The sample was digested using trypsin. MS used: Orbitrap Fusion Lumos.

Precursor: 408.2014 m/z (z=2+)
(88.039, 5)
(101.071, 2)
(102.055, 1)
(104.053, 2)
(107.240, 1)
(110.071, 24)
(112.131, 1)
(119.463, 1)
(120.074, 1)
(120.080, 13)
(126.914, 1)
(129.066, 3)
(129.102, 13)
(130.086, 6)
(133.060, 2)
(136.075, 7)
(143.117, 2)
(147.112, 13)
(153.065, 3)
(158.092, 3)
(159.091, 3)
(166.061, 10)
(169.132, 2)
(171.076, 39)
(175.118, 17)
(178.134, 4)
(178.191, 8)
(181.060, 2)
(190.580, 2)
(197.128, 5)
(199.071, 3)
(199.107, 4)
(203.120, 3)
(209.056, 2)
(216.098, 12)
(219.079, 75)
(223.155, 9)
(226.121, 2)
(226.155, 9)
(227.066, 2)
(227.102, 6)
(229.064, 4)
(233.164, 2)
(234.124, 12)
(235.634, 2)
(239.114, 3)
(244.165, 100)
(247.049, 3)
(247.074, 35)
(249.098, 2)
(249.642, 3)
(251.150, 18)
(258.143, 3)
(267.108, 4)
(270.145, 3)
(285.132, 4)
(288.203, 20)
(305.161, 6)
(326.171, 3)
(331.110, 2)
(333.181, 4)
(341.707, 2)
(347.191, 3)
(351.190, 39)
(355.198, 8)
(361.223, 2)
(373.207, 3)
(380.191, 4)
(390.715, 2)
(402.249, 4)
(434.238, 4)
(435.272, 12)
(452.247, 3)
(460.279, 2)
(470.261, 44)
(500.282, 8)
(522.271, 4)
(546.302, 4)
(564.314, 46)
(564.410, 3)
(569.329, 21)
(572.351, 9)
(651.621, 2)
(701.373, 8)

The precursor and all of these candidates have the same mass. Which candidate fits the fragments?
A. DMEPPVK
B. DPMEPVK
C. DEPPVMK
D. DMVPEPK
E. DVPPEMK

Chosen: D (DMVPEPK).

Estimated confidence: 99%
Peak annotations: 147.11 y1, 244.17 y2, 373.21 y3, 470.26 y4, 235.63 y4²⁺, 569.33 y5, 247.07 b2, 129.10 y1-H2O, 130.09 y1-NH3, 226.16 y2-H2O, 355.20 y3-H2O, 452.25 y4-H2O, 229.06 b2-H2O, 88.04 a1, 219.08 a2, 169.13 int(VP-CO), 197.13 int(VP), 199.11 int(PE-CO), 227.10 int(PE), 326.17 int(VPE), 102.06 immonium E, 104.05 immonium M